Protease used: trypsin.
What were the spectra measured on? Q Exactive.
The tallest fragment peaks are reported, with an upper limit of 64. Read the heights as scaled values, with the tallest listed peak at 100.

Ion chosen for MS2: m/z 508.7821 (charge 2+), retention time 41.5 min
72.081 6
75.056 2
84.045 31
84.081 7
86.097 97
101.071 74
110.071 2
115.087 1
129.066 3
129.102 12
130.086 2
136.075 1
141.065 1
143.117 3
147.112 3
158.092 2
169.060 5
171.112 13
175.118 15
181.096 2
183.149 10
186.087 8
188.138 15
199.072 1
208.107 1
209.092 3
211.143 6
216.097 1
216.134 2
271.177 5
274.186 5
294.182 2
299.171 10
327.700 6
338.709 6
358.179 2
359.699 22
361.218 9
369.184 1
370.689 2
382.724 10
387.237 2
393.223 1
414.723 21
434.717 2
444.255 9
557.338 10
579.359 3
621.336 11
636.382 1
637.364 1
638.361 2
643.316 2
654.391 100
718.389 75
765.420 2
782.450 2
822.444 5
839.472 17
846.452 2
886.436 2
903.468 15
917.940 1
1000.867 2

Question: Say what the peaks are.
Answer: {"y1 +R": 175.118, "y2 +V": 274.186, "y3 +S": 361.218, "y5 +LM(ox)": 621.336, "y6 +P": 718.389, "y6²⁺": 359.699, "y7 +Q": 846.452, "y8 +G": 903.468, "b2 +IG": 171.112, "b3 +Q": 299.171, "y1-NH3": 158.092, "y4-CH4SO": 444.255, "y5-CH4SO": 557.338, "y6-CH4SO": 654.391, "y6-CH4SO²⁺": 327.700, "y7-CH4SO": 782.450, "y7-H2O²⁺": 414.723, "y8-CH4SO": 839.472, "y8-NH3": 886.436, "a2": 143.117, "a3": 271.177, "internal PL-CO": 183.149, "internal GQ": 186.087, "internal PL": 211.143, "internal PLM(ox)": 358.179, "immonium V": 72.081, "immonium Q-NH3": 84.045, "immonium L/I": 86.097, "immonium Q": 101.071}

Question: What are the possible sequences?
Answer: IGQPLM(ox)SVR [99%]